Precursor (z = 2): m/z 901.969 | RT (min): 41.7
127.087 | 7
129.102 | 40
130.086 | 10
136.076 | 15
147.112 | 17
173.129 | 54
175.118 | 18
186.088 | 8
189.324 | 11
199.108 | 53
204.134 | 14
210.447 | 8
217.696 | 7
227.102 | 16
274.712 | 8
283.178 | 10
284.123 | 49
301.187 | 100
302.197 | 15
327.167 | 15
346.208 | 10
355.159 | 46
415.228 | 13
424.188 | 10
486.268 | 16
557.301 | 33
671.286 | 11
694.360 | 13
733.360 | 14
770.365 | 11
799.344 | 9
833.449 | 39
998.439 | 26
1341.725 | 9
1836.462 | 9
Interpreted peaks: 147.112 y1, 204.134 y2, 301.187 y3, 415.228 y4, 486.268 y5, 557.301 y6, 833.449 y8, 129.102 y1-H2O, 130.086 y1-NH3, 283.178 y3-H2O, 173.129 a2, 186.088 internal AN, 199.108 internal PE-CO, 227.102 internal PE, 284.123 internal PEG, 355.159 internal PEGA, 136.076 immonium Y
Ranking:
- TVPEGASTQVYLAANPGK [0.90]
Elemental formula: C79H127N21O27
Calculated mass: 1801.9210 Da
Backbone bonds with an ion: 7 of 17
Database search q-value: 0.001
Precursor neutral mass: 1801.923 Da
Order taken from the database: T1-V10, Y11-L12

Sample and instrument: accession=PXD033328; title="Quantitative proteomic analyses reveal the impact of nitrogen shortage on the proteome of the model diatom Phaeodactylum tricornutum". The analysed material came from Phaeodactylum tricornutum. Conditions of this sample: strain: Pt1 CCMP2561; material: cells; time: 7 days. Cleavage enzyme: trypsin. The fragmentation method was HCD, and the measurements were made on Q Exactive HF.